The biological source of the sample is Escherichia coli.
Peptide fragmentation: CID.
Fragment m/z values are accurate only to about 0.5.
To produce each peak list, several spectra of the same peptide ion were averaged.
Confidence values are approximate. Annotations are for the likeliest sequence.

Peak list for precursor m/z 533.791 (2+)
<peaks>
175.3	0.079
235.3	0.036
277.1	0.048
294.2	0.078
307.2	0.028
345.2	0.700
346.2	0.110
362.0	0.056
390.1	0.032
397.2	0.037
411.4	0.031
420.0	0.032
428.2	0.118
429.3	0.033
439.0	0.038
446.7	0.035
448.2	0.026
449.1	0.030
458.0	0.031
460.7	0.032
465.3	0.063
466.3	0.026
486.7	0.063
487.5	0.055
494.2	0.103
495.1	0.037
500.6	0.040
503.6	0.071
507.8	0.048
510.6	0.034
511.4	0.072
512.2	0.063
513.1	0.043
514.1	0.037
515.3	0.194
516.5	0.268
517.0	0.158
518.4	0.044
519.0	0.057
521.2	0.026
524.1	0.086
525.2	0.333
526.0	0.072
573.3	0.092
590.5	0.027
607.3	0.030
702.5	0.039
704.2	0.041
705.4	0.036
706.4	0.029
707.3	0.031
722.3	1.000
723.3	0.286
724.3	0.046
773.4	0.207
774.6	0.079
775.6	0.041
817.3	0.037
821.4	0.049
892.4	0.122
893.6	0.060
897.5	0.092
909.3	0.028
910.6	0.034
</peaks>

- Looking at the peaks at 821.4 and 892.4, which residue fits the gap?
  Observed 71.0, residue mass 71.0, matched to alanine (A).

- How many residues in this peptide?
  9 residues.

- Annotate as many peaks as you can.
  345.2 y3, 573.3 y5, 773.4 y7, 294.2 b2, 494.2 b4, 607.3 b5, 722.3 b6, 821.4 b7, 892.4 b8, 277.1 b2-NH3, 525.2 precursor-H2O++, 495.1 b4 M+1, 723.3 b6 M+1, 774.6 y7 M+1, 893.6 b8 M+1

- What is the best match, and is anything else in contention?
  HRAEIDVAR 99%

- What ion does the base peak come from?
  For m/z 722.3, the assignment is b6: the first 6 residues (HRAEID), charge 1+.

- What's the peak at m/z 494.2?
  Assignment for m/z 494.2: b4, i.e. the first 4 residues (HRAE), charge 1+.